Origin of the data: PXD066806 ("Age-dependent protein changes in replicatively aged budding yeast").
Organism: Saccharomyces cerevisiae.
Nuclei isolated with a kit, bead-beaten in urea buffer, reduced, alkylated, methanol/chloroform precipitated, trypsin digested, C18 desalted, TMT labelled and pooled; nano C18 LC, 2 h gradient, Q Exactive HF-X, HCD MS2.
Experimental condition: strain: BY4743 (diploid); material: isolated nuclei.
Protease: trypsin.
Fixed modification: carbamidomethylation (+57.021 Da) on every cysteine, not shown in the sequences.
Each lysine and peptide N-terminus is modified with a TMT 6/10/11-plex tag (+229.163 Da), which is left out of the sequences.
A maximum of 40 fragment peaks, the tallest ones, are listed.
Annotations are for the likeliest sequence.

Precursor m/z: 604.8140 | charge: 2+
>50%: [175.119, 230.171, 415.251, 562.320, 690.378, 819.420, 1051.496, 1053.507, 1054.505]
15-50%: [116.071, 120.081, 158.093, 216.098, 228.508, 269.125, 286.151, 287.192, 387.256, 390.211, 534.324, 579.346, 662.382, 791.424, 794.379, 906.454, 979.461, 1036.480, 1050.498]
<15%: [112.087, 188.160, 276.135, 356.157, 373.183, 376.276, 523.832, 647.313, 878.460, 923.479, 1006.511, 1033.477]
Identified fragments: {"y1 +R": 175.119, "y3 +SQ": 390.211, "y5 +QE": 647.313, "y6 +F": 794.379, "b1 +G": 287.192, "b2 +Q": 415.251, "b3 +F": 562.320, "b4 +Q": 690.378, "b5 +E": 819.420, "b6 +S": 906.454, "y1-17": 158.093, "y2-17": 286.151, "y3-17": 373.183, "a2": 387.256, "a3": 534.324, "a4": 662.382, "a5": 791.424, "a6": 878.460, "internal SQ": 216.098, "internal QF": 276.135, "imm R-17": 112.087, "imm F": 120.081, "tag ion": 230.171}
Assignment: GQFQESQR
Confidence: 0.99
Formula: C48[13C]4H82N15[15N]O17
Error: -1.2 ppm
Share of listed intensity explained: 65%
Backbone bonds with an ion: 7 of 7
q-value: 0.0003
Taxon: Saccharomyces cerevisiae
Measured neutral mass: 1207.613 Da
Order not fixed by the main ion series: none